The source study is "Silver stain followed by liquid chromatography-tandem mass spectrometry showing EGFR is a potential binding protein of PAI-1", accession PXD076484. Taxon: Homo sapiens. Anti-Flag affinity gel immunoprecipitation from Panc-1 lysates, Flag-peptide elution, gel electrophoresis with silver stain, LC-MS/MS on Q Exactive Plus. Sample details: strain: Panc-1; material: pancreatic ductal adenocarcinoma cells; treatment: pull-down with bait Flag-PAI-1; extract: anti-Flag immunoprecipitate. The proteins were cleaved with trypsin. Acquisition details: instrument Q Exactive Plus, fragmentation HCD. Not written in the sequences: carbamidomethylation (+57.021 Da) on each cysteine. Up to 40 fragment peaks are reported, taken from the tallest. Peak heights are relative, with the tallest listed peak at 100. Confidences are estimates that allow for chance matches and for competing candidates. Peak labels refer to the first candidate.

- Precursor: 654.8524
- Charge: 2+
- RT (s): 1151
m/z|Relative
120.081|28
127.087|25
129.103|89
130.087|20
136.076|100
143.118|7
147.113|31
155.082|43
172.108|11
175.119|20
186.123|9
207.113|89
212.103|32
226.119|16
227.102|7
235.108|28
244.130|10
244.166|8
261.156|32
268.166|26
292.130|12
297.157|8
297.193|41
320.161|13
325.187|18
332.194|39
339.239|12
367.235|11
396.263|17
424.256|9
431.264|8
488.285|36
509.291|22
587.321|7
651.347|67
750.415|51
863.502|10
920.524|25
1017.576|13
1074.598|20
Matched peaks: 147.113: y_1, 261.156: y_2, 332.194: y_3, 431.264: y_4, 488.285: y_5, 651.347: y_6, 750.415: y_7, 863.502: y_8, 920.524: y_9, 1017.576: y_10, 509.291: y_10(2+), 1074.598: y_11, 235.108: b_2, 292.130: b_3, 129.103: y_1-18, 130.087: y_1-17, 244.130: y_2-17, 207.113: a_2, 127.087: GP-28 internal, 155.082: GP internal, 212.103: GPG internal, 268.166: PGL internal, 320.161: VYG internal, 325.187: GPGL internal, 367.235: PGLV internal, 587.321: PGLVYG internal, 136.076: Imm-Y
Likeliest peptide: AYGPGLVYGVANK, probability 0.99
Modified residues: none; Molecular formula: C61H93N15O17; Error: +2.2 ppm; Backbone bonds with an ion: 11 of 12; Observed mass: 1307.690 Da; Peptide ends: one end was not made by the enzyme; Order not shown by the fragments: A1-Y2